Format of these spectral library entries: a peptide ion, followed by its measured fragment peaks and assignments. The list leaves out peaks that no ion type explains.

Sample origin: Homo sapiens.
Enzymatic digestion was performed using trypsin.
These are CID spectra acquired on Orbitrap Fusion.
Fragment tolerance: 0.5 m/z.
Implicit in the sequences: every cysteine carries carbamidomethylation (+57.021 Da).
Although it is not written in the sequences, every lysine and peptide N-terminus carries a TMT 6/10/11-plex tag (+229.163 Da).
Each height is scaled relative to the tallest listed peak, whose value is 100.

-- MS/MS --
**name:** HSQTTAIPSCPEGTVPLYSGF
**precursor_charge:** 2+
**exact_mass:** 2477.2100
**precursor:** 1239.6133
 ProductMz      int % annotation
    682.91         27   y6 or b4
    781.91          3         y7
    855.02         16         b6
    856.00          6     b6 M+1
    968.10        100         b7
   1152.18          2         b9
   1166.19         11        y11
   1167.23          8    y11 M+1
   1312.32         10        b10
   1313.30          4    b10 M+1
   1492.39          4    y14-H2O
   1493.35          4 y14-H2O M+1
   1510.35         61        y14
   1511.33         54    y14 M+1
   1538.38          4        b12
   1539.40          3    b12 M+1
   1623.47          3        y15
   1624.47          4    y15 M+1
   1696.50          4        b14
   1795.61         36        y17
   1796.57         35    y17 M+1
Conf.: secure